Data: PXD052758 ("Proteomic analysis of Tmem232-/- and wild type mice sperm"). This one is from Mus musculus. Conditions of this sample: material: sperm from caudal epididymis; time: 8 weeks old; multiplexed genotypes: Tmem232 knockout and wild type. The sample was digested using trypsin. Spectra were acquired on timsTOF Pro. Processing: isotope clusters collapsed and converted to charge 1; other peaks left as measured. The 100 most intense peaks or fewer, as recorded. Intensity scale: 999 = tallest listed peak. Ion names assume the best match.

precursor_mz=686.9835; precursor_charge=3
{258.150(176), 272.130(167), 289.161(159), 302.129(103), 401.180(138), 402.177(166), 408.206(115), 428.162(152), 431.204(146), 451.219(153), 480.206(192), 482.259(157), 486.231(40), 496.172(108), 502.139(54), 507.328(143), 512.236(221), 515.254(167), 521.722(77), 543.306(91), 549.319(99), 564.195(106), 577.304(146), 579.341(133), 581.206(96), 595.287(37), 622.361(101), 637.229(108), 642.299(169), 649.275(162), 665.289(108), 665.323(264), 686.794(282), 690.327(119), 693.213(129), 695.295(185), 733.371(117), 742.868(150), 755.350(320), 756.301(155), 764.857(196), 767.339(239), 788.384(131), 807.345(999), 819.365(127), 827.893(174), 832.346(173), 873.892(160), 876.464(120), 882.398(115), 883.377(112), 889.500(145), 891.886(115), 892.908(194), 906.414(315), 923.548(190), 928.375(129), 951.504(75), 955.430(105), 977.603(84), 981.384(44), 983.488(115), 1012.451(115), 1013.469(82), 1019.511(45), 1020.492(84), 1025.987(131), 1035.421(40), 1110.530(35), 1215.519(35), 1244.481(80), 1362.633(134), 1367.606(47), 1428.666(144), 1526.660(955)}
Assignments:
y2 289.16
y5 649.28
y7 807.35
y8 906.41
y9 1019.51
y13 1526.66
y15(2+) 891.89
b6 767.34
y14-NH3(2+) 819.37
y15-NH3(2+) 883.38
b4-H2O 515.25
Candidate sequences:
  YLQQPDC[Carbamidomethyl]LLVGTNMDNR with a sodium ion in place of a proton (+21.982 Da) (unlocalised) (confidence 0.90)
Protein: Glycerol-3-phosphate phosphatase (Pgp, Q8CHP8)
Protein positions: 187-203
Protein's organism: Mus musculus
Neutral mass: 2057.929 Da